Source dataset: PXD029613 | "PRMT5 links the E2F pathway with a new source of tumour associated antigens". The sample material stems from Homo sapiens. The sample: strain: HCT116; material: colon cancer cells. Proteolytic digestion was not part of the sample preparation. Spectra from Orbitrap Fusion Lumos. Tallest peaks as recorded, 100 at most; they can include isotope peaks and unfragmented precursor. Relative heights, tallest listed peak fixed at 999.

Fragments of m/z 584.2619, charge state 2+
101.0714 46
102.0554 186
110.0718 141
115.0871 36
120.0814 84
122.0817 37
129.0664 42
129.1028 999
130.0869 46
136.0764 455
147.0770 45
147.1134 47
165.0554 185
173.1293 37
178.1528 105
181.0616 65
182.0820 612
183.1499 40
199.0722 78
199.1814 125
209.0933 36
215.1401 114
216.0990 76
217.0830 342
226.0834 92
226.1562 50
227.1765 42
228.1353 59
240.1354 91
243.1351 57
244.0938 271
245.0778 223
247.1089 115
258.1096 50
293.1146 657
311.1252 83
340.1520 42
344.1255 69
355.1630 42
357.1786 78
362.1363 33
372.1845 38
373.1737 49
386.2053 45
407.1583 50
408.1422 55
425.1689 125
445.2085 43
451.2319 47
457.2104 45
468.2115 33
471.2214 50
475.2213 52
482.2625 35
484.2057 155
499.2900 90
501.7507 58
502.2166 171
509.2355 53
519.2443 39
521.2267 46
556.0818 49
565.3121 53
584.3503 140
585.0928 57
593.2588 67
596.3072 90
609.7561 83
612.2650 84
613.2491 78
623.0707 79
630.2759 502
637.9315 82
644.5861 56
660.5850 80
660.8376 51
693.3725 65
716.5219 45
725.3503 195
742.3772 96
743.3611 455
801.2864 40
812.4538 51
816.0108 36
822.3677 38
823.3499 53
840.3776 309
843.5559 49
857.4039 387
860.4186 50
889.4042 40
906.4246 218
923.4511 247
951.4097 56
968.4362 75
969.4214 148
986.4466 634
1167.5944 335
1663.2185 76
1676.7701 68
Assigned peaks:
101.0714,Imm-Q
102.0554,Imm-E
136.0764,Imm-Y
182.0820,y1
216.0990,internal NE-28
217.0830,a2
226.0834,internal NE-18
228.1353,internal LN
244.0938,internal NE
245.0778,b2
258.1096,internal EQ
293.1146,y2-18
311.1252,y2
355.1630,b3-18
357.1786,internal LNE
372.1845,b6^2
373.1737,b3
386.2053,internal KEQ
407.1583,y3-18
408.1422,y3-17
425.1689,y3
484.2057,b4-18
499.2900,internal KEQL
502.2166,b4
521.2267,y4-17
612.2650,b5-18
613.2491,b5-17
630.2759,b5
725.3503,b6-18
743.3611,b6
840.3776,b7-17
857.4039,b7
906.4246,y7-17
923.4511,y7
968.4362,b8-18
969.4214,b8-17
986.4466,b8
Proposed sequence: DEKEQLNEY
Certainty: 99%
Mods: none
Cleavages seen: 7 of 8
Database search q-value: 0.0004
From protein: Plectin (PLEC, Q15149)
Location: 906-914
Protein's organism: Homo sapiens
Order taken from the database: D1-E2